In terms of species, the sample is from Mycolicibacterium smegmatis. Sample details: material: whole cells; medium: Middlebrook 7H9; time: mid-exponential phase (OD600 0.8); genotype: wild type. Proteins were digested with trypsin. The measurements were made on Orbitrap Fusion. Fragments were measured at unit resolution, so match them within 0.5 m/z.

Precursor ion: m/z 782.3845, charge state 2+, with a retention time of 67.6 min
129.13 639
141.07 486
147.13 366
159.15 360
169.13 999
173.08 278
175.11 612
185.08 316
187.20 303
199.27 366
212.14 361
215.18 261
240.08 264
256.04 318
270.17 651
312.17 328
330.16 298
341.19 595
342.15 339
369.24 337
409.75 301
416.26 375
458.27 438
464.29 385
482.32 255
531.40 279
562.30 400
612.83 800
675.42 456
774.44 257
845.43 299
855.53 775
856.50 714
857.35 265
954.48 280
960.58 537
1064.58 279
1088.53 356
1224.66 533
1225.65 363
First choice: VSASMQDAVLNLC(+57.02)R (secure, 99%)
Formula: C63H110N20O22S2
Calculated monoisotopic mass: 1562.7545 Da
Precursor error: -0.0 ppm
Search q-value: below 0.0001
From protein: Formyl-CoA:oxalate CoA-transferase (frc, I7G1A9)
Residues: 221-234
Taxon: Mycolicibacterium smegmatis
Measured neutral mass: 1562.754 Da
Order not shown by the fragments: V1-S2, A3-M5, N11-C13
Explained peaks:
- 175.11: y1
- 562.30: y4
- 675.42: y5
- 774.44: y6
- 845.43: y7
- 960.58: y8
- 1088.53: y9
- 187.20: b2
- 169.13: b2-H2O
- 240.08: b3-H2O
- 458.27: b5-H2O
- 159.15: a2